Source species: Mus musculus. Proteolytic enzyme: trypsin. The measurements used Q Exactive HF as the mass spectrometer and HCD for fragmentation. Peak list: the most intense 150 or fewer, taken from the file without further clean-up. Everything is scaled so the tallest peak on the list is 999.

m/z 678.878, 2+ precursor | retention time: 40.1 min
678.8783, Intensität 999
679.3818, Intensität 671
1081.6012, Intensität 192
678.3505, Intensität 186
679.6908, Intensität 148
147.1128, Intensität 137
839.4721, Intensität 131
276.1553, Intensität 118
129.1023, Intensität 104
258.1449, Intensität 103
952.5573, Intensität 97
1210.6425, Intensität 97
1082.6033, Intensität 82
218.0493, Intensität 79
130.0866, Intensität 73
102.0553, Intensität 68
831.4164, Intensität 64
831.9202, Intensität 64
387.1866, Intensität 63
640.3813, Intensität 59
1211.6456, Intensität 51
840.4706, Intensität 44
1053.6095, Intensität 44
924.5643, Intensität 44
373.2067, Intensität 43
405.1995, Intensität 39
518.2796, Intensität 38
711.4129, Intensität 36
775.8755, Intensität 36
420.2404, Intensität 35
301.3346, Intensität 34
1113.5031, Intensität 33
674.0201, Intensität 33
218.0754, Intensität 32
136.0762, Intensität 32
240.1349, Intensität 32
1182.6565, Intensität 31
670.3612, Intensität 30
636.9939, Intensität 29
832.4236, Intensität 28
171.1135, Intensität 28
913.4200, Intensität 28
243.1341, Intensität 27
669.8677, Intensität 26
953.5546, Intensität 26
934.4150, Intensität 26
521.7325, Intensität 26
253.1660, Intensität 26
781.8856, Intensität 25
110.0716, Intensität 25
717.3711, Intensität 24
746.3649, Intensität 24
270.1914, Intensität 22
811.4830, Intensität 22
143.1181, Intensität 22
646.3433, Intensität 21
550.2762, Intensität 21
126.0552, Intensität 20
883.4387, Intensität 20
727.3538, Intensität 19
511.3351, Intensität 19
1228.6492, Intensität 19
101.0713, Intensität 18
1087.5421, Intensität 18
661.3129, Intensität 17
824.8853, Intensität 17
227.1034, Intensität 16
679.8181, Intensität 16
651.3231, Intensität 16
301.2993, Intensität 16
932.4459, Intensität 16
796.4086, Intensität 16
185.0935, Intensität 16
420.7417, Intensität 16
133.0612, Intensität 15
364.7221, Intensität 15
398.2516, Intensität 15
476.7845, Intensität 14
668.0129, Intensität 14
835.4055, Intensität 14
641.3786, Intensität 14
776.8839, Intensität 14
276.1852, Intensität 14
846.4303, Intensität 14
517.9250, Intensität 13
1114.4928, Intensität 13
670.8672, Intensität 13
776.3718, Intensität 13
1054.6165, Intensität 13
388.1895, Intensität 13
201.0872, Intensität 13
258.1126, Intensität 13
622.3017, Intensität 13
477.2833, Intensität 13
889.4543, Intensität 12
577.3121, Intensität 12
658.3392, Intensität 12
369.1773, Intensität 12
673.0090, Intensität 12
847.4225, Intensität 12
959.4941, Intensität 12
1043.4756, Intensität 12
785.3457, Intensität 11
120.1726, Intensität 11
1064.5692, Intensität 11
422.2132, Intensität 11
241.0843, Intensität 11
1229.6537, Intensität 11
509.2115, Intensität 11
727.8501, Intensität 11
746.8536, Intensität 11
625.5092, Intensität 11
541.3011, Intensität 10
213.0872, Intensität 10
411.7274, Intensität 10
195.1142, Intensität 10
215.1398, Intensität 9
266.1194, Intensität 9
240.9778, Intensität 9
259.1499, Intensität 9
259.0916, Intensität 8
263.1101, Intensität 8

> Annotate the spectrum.
147.1128 y1
276.1553 y2
405.1995 y3
518.2796 y4
646.3433 y5
717.3711 y6
846.4303 y7
959.4941 y8
1087.5421 y9
270.1914 b2
398.2516 b3
511.3351 b4
640.3813 b5
711.4129 b6
839.4721 b7
420.2404 b7^2
952.5573 b8
476.7845 b8^2
1081.6012 b9
541.3011 b9^2
1210.6425 b10
129.1023 y1-18
130.0866 y1-17
258.1449 y2-18
387.1866 y3-18
253.1660 b2-17
411.7274 b7-17^2
1064.5692 b9-17
811.4830 a7
924.5643 a8
1053.6095 a9
669.8677 precursor-18^2
670.3612 precursor-17^2
678.8783 precursor^2
201.0872 internal EA
215.1398 internal LE-28
241.0843 internal EE-18
243.1341 internal LE
259.0916 internal EE
101.0713 immonium Q
102.0553 immonium E
259.1499 y2-18 M+1
388.1895 y3-18 M+1
420.7417 b7^2 M+1
477.2833 b8^2 M+1
641.3786 b5 M+1
670.8672 precursor-17^2 M+1
679.3818 precursor^2 M+1
840.4706 b7 M+1
953.5546 b8 M+1
1054.6165 a9 M+1
1082.6033 b9 M+1
1211.6456 b10 M+1

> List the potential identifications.
LRQLEAQLEEK (confident)